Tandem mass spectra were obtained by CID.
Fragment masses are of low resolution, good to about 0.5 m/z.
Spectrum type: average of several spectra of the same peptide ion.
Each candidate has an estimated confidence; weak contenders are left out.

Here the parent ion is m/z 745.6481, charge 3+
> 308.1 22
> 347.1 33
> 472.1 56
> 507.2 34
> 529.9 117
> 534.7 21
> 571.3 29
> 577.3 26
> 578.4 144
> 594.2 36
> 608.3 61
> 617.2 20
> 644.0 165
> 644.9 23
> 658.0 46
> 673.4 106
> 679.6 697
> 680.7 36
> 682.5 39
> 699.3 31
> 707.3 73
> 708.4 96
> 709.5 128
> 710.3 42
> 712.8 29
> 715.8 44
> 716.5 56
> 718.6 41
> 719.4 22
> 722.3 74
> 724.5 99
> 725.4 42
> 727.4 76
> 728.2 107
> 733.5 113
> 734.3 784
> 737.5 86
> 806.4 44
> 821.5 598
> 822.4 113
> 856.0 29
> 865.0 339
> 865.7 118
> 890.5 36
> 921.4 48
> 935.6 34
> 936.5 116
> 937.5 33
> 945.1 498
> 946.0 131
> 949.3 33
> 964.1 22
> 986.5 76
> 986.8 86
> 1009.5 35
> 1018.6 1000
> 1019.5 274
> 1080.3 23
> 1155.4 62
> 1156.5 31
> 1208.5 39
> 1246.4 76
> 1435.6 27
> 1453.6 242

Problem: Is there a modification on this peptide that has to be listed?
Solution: Yes, this peptide carries oxidation on M3 and carbamidomethylation on C4.

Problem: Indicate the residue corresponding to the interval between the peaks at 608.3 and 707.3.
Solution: The spacing comes out at 99.0. That corresponds to valine (V), residue mass 99.1.

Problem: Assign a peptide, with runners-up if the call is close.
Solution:
  AQM(ox)C(cam)SPEEMPHDVVTMNSR - 0.99

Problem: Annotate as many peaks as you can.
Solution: 347.1 is b_3, 529.9 is y_9²⁺, 578.4 is y_10²⁺, 594.2 is b_5, 608.3 is y_5, 644.0 is y_11²⁺, 658.0 is b_11²⁺, 673.4 is y_17-H2O³⁺ or b_6-H2O, 679.6 is y_17³⁺, 707.3 is y_6, 708.4 is y_12²⁺, 806.4 is y_7, 821.5 is y_14²⁺, 865.0 is y_15²⁺ or b_15²⁺, 945.1 is y_16²⁺, 949.3 is b_8, 1018.6 is y_17²⁺, 1080.3 is b_9

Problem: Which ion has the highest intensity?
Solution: The annotation at m/z 1018.6 is y_17²⁺, which stands for the last 17 residues (MCSPEEMPHDVVTMNSR), charge 2+.

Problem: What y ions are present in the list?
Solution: y5, y6, y7, y9, y10, y11, y12, y14, y16 and y17.

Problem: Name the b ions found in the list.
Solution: b3, b5, b8, b9 and b11.

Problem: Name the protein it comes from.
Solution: Regulator of nucleoside diphosphate kinase (rnk, P0AFW4), residues 41 to 59.